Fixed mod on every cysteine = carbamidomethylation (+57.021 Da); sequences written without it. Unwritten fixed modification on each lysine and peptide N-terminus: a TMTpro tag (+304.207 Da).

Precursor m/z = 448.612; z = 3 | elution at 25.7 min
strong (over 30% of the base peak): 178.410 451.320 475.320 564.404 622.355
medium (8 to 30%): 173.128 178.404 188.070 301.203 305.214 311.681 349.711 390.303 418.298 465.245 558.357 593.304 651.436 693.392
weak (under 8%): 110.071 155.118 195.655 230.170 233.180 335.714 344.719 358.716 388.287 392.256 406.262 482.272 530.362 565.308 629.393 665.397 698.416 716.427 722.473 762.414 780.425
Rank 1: IGM[Oxidation]ASIK - firm, 99%
Mods: oxidation on M3; Formula: C47[13C]14H108N10[15N]4O16S; Intensity explained: 64%; Protein match: Long-chain fatty acid transport protein 2 (SLC27A2, O14975); Organism: Homo sapiens
Marked peaks: 475.320: b2; 451.320: y1; 622.355: b3; 564.404: y2; 418.298: b1; 305.214: cleaved tag; 558.357: b3-CH4SO; 651.436: y3; 390.303: a1; 693.392: b4; 762.414: b5-H2O; 780.425: b5; 629.393: b4-CH4SO; 716.427: b5-CH4SO; 665.397: a4; 722.473: y4

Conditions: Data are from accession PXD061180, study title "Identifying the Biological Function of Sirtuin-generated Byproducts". Taxon: Homo sapiens. Sample conditions: strain: HCT116; material: cell lysate; extract: soluble fraction after 48-58 °C heat gradient; multiplexed treatments: water control, O-acetyl-ADP-ribose, ADP-ribose, nicotinamide, NAD, AMP (1 mM each). The peptides result from digestion with trypsin. Acquired on Orbitrap Fusion Lumos with HCD.